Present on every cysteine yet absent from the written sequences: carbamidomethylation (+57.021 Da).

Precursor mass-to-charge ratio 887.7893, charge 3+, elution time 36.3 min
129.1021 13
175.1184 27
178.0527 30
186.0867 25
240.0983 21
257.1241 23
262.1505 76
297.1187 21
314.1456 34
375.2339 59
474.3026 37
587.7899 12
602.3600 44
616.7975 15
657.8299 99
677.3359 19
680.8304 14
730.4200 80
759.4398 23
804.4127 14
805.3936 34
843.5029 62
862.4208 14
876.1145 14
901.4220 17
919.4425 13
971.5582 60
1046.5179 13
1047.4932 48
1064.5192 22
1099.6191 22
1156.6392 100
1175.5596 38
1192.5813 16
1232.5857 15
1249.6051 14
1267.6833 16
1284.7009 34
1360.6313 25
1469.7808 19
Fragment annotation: 175.1184 (y1) | 186.0867 (int QG) | 240.0983 (b2) | 257.1241 (int QQ) | 262.1505 (y2) | 314.1456 (int QQG) | 375.2339 (y3) | 474.3026 (y4) | 587.7899 (b10-18^2+) | 602.3600 (y5) | 730.4200 (y6) | 843.5029 (y7) | 901.4220 (b16-17^2+) | 919.4425 (b8-17) | 971.5582 (y8) | 1046.5179 (b9-18) | 1047.4932 (b9-17) | 1064.5192 (b9) | 1099.6191 (y9) | 1156.6392 (y10) | 1175.5596 (b10-17) | 1192.5813 (b10) | 1249.6051 (b11) | 1267.6833 (y11-17) | 1284.7009 (y11) | 1360.6313 (b12-17) | 1469.7808 (y13)
Peptide call: [-17.0265]-QQVRQQGQQQGQQGQQLQQVISR (confident)
Mass error: -1.1 ppm
Bond coverage: 15 of 22
Measured neutral mass: 2660.346 Da
Order taken from the database: Q1-Q2, V3-Q9

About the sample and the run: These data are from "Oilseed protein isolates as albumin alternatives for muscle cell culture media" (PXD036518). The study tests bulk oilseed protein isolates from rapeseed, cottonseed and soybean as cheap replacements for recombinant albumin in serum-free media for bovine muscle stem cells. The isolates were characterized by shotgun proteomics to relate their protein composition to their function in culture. Sample conditions: organism: Brassica napus; material: rapeseed protein isolate; extract: alkaline extraction, acid precipitation, soluble at pH 7.2, ultrafiltration 3 kDa. Peptides were generated by digestion with trypsin. Acquired on Orbitrap Exploris 480 with HCD.